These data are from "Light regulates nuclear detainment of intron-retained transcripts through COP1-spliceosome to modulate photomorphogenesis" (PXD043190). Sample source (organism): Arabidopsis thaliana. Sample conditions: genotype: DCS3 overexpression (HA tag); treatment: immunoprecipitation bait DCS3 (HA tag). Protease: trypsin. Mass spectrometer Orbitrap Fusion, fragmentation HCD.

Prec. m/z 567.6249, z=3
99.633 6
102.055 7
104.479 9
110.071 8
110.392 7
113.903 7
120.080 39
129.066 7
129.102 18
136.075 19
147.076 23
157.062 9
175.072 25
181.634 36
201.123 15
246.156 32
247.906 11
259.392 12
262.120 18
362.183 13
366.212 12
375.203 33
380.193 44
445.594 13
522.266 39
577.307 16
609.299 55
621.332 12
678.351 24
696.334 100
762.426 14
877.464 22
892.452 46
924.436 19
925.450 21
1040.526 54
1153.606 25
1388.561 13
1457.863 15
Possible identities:
1. EIHIQGVDISSFEAR (0.99)
Theoretical neutral mass: 1699.8529 Da; Precursor error: -0.0 ppm; Precursor neutral mass: 1699.853 Da; Specificity: one end was not made by the enzyme
Assignments: 102.055 (a1), 110.071 (immonium H), 120.080 (immonium F), 147.076 (int SS-CO), 157.062 (int SS-H2O), 175.072 (int SS), 201.123 (int IS), 246.156 (y2), 362.183 (b3-H2O), 375.203 (y3), 380.193 (b3), 522.266 (y4), 609.299 (y5), 621.332 (b5), 678.351 (b6), 696.334 (y6), 892.452 (b8), 924.436 (y8)